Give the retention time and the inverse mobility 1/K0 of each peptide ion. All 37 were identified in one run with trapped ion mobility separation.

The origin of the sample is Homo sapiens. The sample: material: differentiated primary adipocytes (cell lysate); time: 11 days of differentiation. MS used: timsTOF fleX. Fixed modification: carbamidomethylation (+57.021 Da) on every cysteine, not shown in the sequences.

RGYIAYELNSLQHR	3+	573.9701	29.2	0.868
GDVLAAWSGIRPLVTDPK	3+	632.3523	56.2	0.895
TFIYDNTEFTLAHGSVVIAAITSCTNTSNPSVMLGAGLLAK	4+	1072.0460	79.5	1.255
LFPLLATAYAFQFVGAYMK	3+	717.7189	81.1	0.989
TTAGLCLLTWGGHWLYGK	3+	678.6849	75.3	0.927
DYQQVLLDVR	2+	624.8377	43.3	0.908
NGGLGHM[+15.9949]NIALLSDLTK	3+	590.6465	45.5	0.795
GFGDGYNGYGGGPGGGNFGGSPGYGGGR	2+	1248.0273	32.7	1.194
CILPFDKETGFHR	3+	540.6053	29.8	0.805
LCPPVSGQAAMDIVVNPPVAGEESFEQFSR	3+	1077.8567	67.5	1.061
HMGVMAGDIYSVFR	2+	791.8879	50.7	1.035
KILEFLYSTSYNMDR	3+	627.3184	50.5	0.837
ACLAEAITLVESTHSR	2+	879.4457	50.8	1.173
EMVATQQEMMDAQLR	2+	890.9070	31.3	1.065
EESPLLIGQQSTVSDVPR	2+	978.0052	37.7	1.127
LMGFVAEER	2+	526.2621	28.6	0.841
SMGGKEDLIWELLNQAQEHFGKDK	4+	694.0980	77.0	0.869
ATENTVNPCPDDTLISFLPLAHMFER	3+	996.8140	79.9	1.023
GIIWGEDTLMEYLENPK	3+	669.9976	79.4	0.903
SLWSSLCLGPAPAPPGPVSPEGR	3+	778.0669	62.5	0.869
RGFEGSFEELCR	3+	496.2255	29.4	0.745
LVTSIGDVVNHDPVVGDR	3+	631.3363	34.7	0.816
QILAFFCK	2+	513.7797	49.8	0.823
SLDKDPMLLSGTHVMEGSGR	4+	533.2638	29.3	0.833
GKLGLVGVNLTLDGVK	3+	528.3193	47.2	0.784
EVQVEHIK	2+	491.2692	5.4	0.798
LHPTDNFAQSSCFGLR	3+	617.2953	31.5	0.812
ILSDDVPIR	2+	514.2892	23.2	0.827
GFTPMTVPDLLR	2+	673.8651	61.3	0.932
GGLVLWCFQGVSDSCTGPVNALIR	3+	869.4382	78.1	0.999
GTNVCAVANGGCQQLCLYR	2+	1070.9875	31.9	1.168
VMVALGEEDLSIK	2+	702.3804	44.6	0.973
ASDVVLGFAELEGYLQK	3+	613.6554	79.1	0.846
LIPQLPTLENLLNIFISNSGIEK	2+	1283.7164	81.5	1.370
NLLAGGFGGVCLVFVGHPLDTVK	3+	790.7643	73.5	1.034
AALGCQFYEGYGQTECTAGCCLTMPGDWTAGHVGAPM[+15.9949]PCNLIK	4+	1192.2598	59.7	1.251
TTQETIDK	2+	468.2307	4.2	0.762